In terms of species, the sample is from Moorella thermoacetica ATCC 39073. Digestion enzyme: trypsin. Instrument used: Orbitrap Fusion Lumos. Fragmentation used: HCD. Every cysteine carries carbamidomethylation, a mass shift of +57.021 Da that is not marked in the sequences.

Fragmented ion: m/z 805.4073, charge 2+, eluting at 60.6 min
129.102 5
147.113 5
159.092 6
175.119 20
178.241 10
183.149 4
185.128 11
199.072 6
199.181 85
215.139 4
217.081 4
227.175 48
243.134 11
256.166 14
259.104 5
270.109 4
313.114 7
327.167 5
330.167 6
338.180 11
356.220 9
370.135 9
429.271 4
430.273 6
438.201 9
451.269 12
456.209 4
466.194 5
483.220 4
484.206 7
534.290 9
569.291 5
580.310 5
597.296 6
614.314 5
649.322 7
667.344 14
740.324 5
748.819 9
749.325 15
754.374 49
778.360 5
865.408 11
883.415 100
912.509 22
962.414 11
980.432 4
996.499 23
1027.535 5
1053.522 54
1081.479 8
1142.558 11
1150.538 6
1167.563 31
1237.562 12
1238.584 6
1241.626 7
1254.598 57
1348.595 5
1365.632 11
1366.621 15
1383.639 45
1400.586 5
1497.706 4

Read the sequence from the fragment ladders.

At charge 2+, a precursor m/z of 805.4073 gives a neutral mass of 1608.800 Da.

y series from the C-terminal end, starting value H2O + H+ (19.018):
y1 175.119: +156.101 = R
y2 338.180: +163.061 = Y
y3 451.269: +113.089 = L/I
y4 580.310: +129.041 = E
y5 667.344: +87.034 = S
y6 754.374: +87.030 = S
y7 883.415: +129.041 = E
y8 996.499: +113.084 = L/I
y9 1053.522: +57.023 = G
y10 1167.563: +114.041 = N
y11 1254.598: +87.035 = S
y12 1383.639: +129.041 = E
The whole peptide (MH+) lies 226.17 above the last y ion, matching perhaps L/I + L/I

b series from the N-terminal end, starting value H+ (1.007):
b2 227.175: +226.168 = perhaps L/I + L/I
b3 356.220: +129.045 = E
b? 614.314: +258.094 = perhaps E + E

These steps get as far as (226.168 Da)ESNGLESSELYR, leaving the gaps open. Mass does not tell L from I, so L stands for either.

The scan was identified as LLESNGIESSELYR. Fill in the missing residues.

LL weighs 226.168, for the gap of 226.168.
Its calculated mass is 1608.800 Da, and the precursor gives 1608.800.

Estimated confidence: 99%
Peak labels: y1 at 175.12; int ES-H2O at 199.07; a2 at 199.18; int LE-CO at 215.14; int ES at 217.08; b2 at 227.18; int LE at 243.13; int SNG at 259.10; int LES at 330.17; y2 at 338.18; b3 at 356.22; y3 at 451.27; y4 at 580.31; b6 at 614.31; y5 at 667.34; y6 at 754.37; y7-H2O at 865.41; y7 at 883.42; y8 at 996.50; y9 at 1053.52; y10-NH3 at 1150.54; y10 at 1167.56; y11-NH3 at 1237.56; y11 at 1254.60; y12-H2O at 1365.63; y12-NH3 at 1366.62; y12 at 1383.64